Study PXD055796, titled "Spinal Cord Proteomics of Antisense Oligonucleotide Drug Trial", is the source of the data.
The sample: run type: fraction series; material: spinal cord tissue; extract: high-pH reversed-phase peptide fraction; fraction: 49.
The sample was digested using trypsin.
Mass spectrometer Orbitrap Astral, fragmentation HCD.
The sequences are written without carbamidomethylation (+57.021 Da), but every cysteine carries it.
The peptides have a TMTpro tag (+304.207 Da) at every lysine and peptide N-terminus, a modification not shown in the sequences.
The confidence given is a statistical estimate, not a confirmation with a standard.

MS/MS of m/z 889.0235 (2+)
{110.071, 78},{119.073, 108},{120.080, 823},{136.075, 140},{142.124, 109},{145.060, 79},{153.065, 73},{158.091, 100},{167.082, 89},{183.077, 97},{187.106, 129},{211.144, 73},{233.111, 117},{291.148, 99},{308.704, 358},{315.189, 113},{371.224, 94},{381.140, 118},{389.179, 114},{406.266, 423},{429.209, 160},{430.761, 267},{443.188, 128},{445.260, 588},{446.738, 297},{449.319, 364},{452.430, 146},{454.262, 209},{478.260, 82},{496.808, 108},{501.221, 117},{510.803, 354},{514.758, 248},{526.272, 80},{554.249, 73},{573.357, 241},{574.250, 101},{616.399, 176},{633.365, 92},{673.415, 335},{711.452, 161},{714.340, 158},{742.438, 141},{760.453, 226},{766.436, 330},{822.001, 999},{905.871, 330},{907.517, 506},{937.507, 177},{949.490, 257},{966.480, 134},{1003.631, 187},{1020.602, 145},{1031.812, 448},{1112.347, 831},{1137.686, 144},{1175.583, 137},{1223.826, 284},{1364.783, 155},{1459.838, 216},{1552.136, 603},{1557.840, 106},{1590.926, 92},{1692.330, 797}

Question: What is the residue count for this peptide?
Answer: The peptide is 15 residues long.

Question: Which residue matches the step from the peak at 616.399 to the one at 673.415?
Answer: Delta = 57.016; match: glycine (G) (residue mass 57.021).

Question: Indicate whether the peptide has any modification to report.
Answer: No.

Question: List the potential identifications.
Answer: TPIGSFLGSLSLLPA
Match probability: 0.99

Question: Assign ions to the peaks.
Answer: 187.106 = y2 +PA | 406.266 = b1 +T | 616.399 = b3 +PI | 673.415 = b4 +G | 760.453 = b5 +S | 907.517 = b6 +F | 1020.602 = b7 +L | 1364.783 = b11 | 1590.926 = b13 +LL | 742.438 = b5-H2O | 1459.838 = b12-H2O | 120.080 = imm F

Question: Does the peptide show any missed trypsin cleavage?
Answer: No.

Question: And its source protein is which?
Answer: Acetyl-CoA acetyltransferase, mitochondrial (ACAT1, P24752), residues 50 to 64.

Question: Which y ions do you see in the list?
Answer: y2.